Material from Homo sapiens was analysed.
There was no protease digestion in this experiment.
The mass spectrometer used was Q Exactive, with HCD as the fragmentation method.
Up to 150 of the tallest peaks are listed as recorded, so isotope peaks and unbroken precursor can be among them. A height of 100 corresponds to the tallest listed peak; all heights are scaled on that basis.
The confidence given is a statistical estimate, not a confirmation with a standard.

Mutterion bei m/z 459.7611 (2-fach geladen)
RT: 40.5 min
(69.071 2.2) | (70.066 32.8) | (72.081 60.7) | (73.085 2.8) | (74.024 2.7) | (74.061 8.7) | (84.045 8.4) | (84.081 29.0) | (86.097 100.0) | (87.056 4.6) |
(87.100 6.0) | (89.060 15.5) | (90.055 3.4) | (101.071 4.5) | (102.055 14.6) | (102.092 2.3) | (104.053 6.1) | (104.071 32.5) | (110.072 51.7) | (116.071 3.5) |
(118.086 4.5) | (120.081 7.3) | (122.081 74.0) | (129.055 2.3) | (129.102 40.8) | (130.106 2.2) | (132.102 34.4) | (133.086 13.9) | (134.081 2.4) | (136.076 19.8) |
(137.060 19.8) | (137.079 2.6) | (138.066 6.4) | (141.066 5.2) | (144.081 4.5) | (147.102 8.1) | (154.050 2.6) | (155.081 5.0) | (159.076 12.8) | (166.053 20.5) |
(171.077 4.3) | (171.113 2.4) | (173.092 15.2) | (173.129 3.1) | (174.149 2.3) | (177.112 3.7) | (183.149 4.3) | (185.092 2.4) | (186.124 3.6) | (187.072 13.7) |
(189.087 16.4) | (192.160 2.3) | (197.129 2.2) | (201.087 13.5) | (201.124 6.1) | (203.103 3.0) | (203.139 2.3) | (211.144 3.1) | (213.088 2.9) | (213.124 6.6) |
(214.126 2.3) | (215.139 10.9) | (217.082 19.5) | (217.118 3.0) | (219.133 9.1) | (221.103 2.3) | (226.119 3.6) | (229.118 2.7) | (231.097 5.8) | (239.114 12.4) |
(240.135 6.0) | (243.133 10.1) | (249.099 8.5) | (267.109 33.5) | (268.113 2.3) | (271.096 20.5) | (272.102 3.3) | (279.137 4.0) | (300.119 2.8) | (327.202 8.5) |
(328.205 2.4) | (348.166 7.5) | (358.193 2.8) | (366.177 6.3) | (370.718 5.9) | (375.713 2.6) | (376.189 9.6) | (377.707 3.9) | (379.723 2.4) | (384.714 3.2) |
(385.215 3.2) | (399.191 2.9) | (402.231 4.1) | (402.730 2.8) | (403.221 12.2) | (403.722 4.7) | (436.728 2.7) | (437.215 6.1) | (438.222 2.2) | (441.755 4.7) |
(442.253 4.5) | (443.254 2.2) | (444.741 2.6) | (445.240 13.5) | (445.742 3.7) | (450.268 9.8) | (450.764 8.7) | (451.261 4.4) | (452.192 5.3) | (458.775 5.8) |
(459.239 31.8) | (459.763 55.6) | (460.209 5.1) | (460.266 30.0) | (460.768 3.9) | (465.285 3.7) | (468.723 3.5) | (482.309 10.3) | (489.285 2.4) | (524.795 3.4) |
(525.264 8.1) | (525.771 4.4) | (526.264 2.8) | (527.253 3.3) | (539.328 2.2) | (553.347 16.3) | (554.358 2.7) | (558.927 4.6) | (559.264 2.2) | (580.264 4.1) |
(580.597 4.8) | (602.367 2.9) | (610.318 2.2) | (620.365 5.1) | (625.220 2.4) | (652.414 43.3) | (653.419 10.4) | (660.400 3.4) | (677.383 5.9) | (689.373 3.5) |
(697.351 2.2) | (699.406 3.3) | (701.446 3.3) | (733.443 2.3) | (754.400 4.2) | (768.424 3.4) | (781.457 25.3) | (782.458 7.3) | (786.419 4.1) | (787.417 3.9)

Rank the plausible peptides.
  HEVAPPRL	confident

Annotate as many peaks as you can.
70.066 → imm(P)
72.081 → imm(V)
73.085 → imm(V) iso1
84.045 → imm(E-18)
86.097 → imm(L/I)
87.100 → imm(L/I) iso1
102.055 → imm(E)
110.072 → imm(H)
132.102 → y1
239.114 → a2
249.099 → b2-18
267.109 → b2
268.113 → b2 iso1
348.166 → b3-18
366.177 → b3
437.215 → b4
438.222 → b4 iso1
459.763 → p(2+)
460.266 → p(2+) iso1
460.768 → p(2+) iso2
465.285 → y4-17
482.309 → y4
553.347 → y5
652.414 → y6
653.419 → y6 iso1
781.457 → y7
782.458 → y7 iso1

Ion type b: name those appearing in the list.
b2, b3 and b4.

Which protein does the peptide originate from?
Non-receptor tyrosine-protein kinase TYK2 (TYK2, P29597), residues 436 to 443.